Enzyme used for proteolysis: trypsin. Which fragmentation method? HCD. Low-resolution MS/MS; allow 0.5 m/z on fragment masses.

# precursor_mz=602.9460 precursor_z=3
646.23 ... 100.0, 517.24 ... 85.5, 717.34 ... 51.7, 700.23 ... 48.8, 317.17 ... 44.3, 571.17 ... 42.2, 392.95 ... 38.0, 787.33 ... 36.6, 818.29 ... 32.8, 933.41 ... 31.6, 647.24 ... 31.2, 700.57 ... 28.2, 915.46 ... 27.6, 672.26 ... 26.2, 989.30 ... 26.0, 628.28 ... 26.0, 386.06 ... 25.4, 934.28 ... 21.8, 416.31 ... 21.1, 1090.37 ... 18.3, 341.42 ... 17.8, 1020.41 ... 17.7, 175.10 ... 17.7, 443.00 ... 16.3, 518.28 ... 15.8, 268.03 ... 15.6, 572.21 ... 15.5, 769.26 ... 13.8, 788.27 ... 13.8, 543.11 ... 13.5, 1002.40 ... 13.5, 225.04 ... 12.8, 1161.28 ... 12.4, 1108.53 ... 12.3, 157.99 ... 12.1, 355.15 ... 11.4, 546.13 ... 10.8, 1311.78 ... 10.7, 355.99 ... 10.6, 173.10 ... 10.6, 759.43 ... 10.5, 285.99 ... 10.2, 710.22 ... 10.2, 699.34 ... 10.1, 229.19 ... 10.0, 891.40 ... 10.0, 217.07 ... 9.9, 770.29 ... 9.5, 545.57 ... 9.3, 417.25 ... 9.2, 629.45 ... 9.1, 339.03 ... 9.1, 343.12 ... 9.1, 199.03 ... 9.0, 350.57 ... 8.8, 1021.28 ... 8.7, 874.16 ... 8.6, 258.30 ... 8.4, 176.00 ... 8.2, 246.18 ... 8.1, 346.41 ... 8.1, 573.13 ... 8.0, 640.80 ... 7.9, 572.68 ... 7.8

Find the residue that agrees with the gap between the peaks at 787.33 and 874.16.
Measured gap 86.83 versus residue mass 87.03: a match to serine (S).

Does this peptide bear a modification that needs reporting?
No.

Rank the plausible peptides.
GRGDGQESSDTAETVAAR
Conf.: 99%

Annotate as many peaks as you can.
mz,ion
157.99,y1-NH3
175.10,y1
246.18,y2
285.99,b6++
317.17,y3
350.57,b7++
386.06,b4
416.31,y4
443.00,b5
517.24,y5
518.28,y5 iso1
546.13,b11++
571.17,b6
572.21,b6 iso1
628.28,y6-H2O
629.45,y6-H2O iso1
646.23,y6
647.24,y6 iso1
672.26,a7
699.34,y7-H2O
700.23,b7
717.34,y7
769.26,b8-H2O or y15++
787.33,b8
788.27,b8 iso1
818.29,y8
874.16,b9
933.41,y9
934.28,y9 iso1
989.30,b10
1002.40,y10-H2O
1020.41,y10
1021.28,y10 iso1
1090.37,b11
1161.28,b12

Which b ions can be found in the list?
b4, b5, b6, b7, b8, b9, b10, b11 and b12.

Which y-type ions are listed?
y1, y2, y3, y4, y5, y6, y7, y8, y9 and y10.

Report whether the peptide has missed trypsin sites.
Yes: after R2 (1 in all).